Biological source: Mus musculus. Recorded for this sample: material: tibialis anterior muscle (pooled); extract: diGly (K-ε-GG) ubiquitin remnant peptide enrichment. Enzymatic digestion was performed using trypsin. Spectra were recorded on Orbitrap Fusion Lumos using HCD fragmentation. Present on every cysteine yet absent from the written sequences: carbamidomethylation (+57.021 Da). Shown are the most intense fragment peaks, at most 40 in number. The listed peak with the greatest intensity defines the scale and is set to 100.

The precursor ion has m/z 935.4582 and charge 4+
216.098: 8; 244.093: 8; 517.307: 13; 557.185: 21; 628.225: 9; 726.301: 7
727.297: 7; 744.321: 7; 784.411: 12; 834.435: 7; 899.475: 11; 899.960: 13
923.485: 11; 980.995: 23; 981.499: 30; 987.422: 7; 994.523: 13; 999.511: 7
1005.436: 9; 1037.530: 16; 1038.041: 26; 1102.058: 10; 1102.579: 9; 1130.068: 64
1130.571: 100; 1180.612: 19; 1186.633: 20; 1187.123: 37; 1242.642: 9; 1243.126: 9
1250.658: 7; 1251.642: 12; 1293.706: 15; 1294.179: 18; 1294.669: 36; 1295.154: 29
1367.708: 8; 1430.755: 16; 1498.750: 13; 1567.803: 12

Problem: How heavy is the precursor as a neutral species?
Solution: With 1.00728 as the proton mass, (m/z − 1.00728) × 4 = 3737.804 Da.

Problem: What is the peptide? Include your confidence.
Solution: QDSNEAVGGFFSQIGQLYMVHHLWAYKDLQTR, probability 99%

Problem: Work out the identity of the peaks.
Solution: y4 517.307, y7 923.485, y8 994.523, y9 1180.612, y10 1293.706, y11 1430.755, y12 1567.803, y12^2 784.411, y14^2 899.475, y15^2 980.995, y16^2 1037.530, y18^2 1130.068, y19^2 1186.633, y20^2 1250.658, y21^2 1294.179, y22^2 1367.708, b2 244.093, b7 744.321, b10 1005.436, b5-NH3 557.185, b6-NH3 628.225, b7-H2O 726.301, b7-NH3 727.297, b10-H2O 987.422, a2 216.098, y15^2 M+1 981.499, y18^2 M+1 1130.571

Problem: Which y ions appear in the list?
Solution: y4, y7, y8, y9, y10, y11, y12, y14, y15, y16, y18, y19, y20, y21 and y22.

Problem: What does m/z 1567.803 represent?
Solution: m/z 1567.803 is identified as y12, representing the last 12 residues (HHLWAYKDLQTR), charge 1+.

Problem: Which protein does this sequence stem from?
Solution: Glioblastoma amplified sequence (Nipsnap2, Q7TMG8), residues 209 to 240.

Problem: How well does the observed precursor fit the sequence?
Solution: Calculation gives m/z 935.4585, hence an error of -0.3 ppm.